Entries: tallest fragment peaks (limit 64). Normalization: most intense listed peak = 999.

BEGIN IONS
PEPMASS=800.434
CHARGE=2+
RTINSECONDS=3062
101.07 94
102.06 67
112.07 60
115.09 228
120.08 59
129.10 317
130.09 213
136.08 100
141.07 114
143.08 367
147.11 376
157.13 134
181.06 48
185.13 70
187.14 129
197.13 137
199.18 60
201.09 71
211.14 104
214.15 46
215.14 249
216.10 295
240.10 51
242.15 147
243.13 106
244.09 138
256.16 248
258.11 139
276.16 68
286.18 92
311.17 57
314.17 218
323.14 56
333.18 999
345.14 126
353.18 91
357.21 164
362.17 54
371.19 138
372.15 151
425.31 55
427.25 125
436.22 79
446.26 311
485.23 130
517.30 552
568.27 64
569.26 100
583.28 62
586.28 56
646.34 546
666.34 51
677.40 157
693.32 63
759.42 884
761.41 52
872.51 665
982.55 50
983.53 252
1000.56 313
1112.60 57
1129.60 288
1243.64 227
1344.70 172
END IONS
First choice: AALTNEQIIEAIGEK, probability 0.99
Monoisotopic mass: 1598.8516 Da
Protein match: Large ribosomal subunit protein bL12 (rplL, S5ZY58)
Neutral mass: 1598.853 Da
Residues whose order the peaks leave open: none
Marked peaks: y1 (147.11), y2 (276.16), y3 (333.18), y4 (446.26), y5 (517.30), y6 (646.34), y7 (759.42), y8 (872.51), y9 (1000.56), y10 (1129.60), y11 (1243.64), y12 (1344.70), b2 (143.08), b3 (256.16), b4 (357.21), y1-H2O (129.10), y1-NH3 (130.09), y9-H2O (982.55), y9-NH3 (983.53), y10-NH3 (1112.60), b6-NH3 (583.28), a2 (115.09), internal AL-CO (157.13), internal AL (185.13), internal LT-CO (187.14), internal LT-H2O (197.13), internal EA (201.09), internal QI-CO (214.15), internal LT (215.14), internal TN (216.10), internal EQ-H2O (240.10), internal QI (242.15), internal IE (243.13), internal NE (244.09), internal EQ (258.11), internal ALT (286.18), internal IEA (314.17), internal TNE (345.14), internal EQI-H2O (353.18), internal EQI (371.19), internal NEQ (372.15), internal IIEA (427.25), internal NEQI (485.23), Imm-Q (101.07), Imm-E (102.06)

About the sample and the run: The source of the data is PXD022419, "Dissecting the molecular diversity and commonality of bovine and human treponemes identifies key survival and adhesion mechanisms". Sample details: organism: Treponema pedis; material: cell pellet. Proteins were proteolysed with trypsin. The data come from Q Exactive.